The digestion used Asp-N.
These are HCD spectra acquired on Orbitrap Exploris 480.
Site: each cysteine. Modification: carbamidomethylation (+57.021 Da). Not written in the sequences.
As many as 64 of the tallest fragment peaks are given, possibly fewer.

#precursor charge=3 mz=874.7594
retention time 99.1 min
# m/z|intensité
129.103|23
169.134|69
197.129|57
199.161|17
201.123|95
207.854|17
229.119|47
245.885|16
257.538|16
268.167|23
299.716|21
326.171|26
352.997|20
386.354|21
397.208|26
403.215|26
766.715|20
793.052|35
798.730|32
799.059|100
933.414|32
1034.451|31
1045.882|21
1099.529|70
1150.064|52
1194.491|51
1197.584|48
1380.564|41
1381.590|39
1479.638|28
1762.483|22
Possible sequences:
1. DLPVAEVYKKVWCTTNEGEPMR | 0.90
Mods: only the fixed ones; Molecular formula: C115H180N30O36S2; Monoisotopic mass: 2621.2618 Da; Error: -2.1 ppm; Intensity explained: 66%; Bond coverage: 9 of 21; Termini: one end was not made by the enzyme
Ions assigned: 403.215 (y3), 933.414 (y8), 1034.451 (y9), 1194.491 (y10), 1380.564 (y11), 1479.638 (y12), 1099.529 (y18 2+), 1197.584 (y20 2+), 798.730 (y20 3+), 229.119 (b2), 326.171 (b3), 1150.064 (b20-H2O 2+), 201.123 (a2), 169.134 (PV-CO internal), 197.129 (PV internal), 268.167 (PVA internal), 397.208 (PVAE internal)